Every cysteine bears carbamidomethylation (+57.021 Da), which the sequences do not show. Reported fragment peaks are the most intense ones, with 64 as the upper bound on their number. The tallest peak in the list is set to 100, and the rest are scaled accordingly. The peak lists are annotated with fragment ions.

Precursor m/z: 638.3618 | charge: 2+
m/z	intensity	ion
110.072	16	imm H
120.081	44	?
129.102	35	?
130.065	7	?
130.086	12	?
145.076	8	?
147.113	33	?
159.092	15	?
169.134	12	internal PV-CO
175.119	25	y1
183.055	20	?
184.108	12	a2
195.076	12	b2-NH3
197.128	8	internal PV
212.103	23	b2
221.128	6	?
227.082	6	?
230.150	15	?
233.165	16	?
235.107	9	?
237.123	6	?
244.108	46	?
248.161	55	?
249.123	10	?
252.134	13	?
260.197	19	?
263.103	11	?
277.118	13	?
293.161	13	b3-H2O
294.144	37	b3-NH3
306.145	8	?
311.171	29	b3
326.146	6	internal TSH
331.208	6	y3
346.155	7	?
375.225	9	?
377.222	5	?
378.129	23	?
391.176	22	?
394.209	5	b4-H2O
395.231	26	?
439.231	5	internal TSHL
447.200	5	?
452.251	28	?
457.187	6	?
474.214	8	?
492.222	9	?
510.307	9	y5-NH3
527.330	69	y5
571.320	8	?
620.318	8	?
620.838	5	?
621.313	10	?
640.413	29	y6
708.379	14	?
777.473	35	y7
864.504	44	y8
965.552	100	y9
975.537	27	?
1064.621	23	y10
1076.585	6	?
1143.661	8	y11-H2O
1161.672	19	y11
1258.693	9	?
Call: NPVTSHLPVGVR
Posterior probability: 0.99
Modifications: none; Monoisotopic mass: 1274.7095 Da; Precursor error: -0.4 ppm; Protein match: 18S rRNA (pseudouridine-N1)-methyltransferase (LOC118262570, A0A2H1W0H8); Protein positions: 153-164

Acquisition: Species listed for the study: Spodoptera frugiperda and Trichoplusia ni. Sample details: strain: Sf21; material: cells; extract: tryptic peptides, high pH reversed-phase prefractionated; method: MaxQuant Andromeda peak list, HCD FTMS. Digested with trypsin. Fragment peaks have been charge-reduced to 1+ wherever their charge could be determined.